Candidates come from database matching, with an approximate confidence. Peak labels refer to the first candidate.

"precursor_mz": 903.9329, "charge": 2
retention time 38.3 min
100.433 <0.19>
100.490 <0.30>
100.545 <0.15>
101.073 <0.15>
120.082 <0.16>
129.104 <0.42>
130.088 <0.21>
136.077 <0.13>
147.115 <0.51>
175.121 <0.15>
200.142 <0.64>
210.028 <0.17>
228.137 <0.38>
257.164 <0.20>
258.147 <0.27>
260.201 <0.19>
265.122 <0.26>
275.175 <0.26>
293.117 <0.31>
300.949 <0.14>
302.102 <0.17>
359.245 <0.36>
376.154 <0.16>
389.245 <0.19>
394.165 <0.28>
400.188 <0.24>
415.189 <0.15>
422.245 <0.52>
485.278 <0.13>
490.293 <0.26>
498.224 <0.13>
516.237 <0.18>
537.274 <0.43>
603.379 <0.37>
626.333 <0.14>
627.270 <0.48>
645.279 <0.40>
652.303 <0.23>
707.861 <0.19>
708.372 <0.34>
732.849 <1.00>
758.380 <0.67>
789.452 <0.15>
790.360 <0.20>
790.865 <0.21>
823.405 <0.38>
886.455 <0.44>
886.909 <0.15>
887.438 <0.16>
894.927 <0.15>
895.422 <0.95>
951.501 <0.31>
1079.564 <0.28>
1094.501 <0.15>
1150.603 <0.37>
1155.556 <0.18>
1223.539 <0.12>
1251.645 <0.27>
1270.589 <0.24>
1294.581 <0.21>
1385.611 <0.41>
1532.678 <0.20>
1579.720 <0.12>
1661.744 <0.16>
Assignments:
147.115 → y1+
275.175 → y2+
422.245 → y3+
537.274 → y4+
652.303 → y5+
1094.501 → y9+
1223.539 → y10+
1294.581 → y11+
732.849 → y13++
1579.720 → y14+
790.360 → y14++
228.137 → b2+
400.188 → b4+
1155.556 → b11+
1270.589 → b12+
1385.611 → b13+
1532.678 → b14+
129.104 → y1-H2O+
130.088 → y1-NH3+
257.164 → y2-H2O+
258.147 → y2-NH3+
200.142 → a2+
894.927 → precursor-H2O++
895.422 → precursor-NH3++
101.073 → Imm-Q
120.082 → Imm-F
790.865 → y14++ iso1
Candidate: NLDGLAENRGDDDFQK (confidence 90%)
Explained intensity: 49%
Cleavages seen: 11 of 15
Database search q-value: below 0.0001
Observed mass: 1805.851 Da
Residues the ladder does not order: N1-L2, N8-D11

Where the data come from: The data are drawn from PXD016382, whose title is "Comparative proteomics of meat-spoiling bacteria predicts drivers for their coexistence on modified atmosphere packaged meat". Experimental condition: material: bacterial cells; medium: meat simulation medium; time: exponential growth phase. The proteins were cleaved with trypsin. Setup: Q Exactive HF-X, HCD.